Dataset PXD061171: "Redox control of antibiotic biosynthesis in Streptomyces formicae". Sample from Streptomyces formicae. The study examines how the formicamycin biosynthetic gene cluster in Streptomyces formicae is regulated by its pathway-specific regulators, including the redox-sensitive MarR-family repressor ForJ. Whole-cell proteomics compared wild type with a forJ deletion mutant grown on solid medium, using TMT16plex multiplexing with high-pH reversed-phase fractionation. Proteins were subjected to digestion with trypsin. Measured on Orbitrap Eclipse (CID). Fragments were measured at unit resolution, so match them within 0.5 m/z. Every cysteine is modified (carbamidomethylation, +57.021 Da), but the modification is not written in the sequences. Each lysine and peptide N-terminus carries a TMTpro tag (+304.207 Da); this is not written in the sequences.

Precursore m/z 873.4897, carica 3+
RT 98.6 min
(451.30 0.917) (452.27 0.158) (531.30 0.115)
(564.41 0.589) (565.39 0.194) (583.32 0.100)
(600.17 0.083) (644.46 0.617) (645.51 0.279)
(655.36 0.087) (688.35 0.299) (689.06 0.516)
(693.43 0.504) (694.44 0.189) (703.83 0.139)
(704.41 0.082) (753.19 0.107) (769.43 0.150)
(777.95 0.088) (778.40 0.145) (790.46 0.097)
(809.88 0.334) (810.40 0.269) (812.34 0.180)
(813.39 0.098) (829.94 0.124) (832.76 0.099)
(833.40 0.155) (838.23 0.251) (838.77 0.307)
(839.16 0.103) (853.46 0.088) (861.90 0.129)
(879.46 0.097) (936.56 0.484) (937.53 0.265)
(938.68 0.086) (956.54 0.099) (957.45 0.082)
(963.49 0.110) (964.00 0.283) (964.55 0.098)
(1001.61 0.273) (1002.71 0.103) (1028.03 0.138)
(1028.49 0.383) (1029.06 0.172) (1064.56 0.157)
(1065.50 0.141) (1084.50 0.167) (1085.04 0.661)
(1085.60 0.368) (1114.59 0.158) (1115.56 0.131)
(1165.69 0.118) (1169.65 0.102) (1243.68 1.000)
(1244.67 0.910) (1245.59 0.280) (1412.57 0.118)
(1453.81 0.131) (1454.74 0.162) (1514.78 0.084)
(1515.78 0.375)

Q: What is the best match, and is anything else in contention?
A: LLLPDEEEPLTQGWEIK
Posterior probability: 99%

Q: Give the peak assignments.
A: [(451.30, "y1"), (452.27, "y1 isotope"), (531.30, "b2"), (564.41, "y2"), (565.39, "y2 isotope"), (583.32, "y7++"), (644.46, "b3"), (645.51, "b3 isotope"), (688.35, "y9++"), (693.43, "y3"), (694.44, "y3 isotope"), (753.19, "y10++"), (778.40, "b11++"), (879.46, "y4"), (936.56, "y5"), (937.53, "y5 isotope"), (964.00, "b14++"), (1028.49, "b15++"), (1064.56, "y6"), (1085.04, "b16++"), (1114.59, "b7"), (1115.56, "b7 isotope"), (1165.69, "y7"), (1243.68, "b8"), (1244.67, "b8 isotope"), (1453.81, "b10")]

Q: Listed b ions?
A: b2, b3, b7, b8, b10, b11, b14, b15 and b16.

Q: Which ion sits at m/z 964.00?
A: The peak at m/z 964.00 belongs to b14++, i.e. the first 14 residues (LLLPDEEEPLTQGW), charge 2+.

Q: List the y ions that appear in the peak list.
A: y1, y2, y3, y4, y5, y6, y7, y9 and y10.